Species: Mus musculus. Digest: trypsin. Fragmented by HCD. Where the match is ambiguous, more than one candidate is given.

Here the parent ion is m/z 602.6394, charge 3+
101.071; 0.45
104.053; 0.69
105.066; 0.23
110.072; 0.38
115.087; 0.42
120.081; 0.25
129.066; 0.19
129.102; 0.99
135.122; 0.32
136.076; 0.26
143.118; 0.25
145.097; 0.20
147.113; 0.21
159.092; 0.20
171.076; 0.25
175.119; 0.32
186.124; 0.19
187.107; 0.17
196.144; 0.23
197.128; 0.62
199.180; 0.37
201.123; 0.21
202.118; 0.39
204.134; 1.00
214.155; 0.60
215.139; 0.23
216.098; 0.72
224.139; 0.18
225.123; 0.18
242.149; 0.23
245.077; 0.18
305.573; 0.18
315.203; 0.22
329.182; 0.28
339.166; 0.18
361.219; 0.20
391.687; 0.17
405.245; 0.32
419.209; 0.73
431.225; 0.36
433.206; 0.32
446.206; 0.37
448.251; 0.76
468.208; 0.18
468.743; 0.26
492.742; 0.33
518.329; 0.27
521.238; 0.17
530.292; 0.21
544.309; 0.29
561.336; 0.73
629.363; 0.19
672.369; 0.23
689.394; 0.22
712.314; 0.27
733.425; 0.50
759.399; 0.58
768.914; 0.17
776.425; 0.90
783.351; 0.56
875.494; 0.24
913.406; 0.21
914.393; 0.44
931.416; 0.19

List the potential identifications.
1. QLDEKDAMVSQLSR[+0.9840]GK (90%)

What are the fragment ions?
204.134  y2
129.102  y1-H2O
776.425  y7
448.251  y4
561.336  y5
216.098  SQ internal
104.053  imm(M)
214.155  a2
759.399  y7-NH3
783.351  b7-NH3
101.071  a1
914.393  b8-NH3
446.206  KDAM internal
431.225  y4-NH3
544.309  y5-NH3
329.182  a3
712.314  b6-NH3
875.494  y8
242.149  b2
672.369  y6-NH3
689.394  y6
913.406  b8-H2O
147.113  y1
201.123  LS internal
361.219  y3
186.124  y2-H2O
931.416  b8
339.166  b3-H2O
224.139  b2-H2O
245.077  DE internal
225.123  b2-NH3
468.208  b4-H2O
391.687  b7-H2O^2+
187.107  y2-NH3

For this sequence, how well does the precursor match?
-1.4 ppm, based on a calculated m/z of 602.6402.